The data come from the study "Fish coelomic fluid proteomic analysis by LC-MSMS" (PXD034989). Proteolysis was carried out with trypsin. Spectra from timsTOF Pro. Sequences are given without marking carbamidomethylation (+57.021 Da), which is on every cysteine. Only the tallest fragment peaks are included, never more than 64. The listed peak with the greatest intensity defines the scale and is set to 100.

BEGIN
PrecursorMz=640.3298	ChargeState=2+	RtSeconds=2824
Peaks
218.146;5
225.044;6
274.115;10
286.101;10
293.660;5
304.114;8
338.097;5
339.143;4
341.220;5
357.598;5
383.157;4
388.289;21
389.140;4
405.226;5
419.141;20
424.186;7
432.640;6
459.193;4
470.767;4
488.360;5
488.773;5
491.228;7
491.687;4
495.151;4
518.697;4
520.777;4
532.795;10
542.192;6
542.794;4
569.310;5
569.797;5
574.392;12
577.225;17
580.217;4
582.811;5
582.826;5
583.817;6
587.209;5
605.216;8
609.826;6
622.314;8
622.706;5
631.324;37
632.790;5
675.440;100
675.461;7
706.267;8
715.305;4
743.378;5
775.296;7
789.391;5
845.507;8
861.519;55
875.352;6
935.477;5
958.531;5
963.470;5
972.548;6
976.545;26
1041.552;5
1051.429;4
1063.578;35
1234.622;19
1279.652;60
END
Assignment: DTSDWTSVLKK - secure
Modified residues: none | Monoisotopic mass: 1278.6456 Da | Mass error: -0.4 ppm | Share of listed intensity explained: 63% | Bonds covered: 7 of 10 | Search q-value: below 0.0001 | Protein match: EGF-like domain-containing protein (LOC106606371, A0A1S3S0Q1) | Neutral mass: 1278.645 Da | Order taken from the database: S7-V8, L9-K11
Matched peaks:
mz,ion
388.289,y3
574.392,y5
675.440,y6
861.519,y7
976.545,y8
488.773,y8²⁺
1063.578,y9
582.811,y10²⁺
304.114,b3
419.141,b4
605.216,b5
706.267,b6
958.531,y8-H2O
286.101,b3-H2O
587.209,b5-H2O
775.296,b7-H2O
577.225,a5
631.324,precursor-H2O²⁺
1279.652,precursor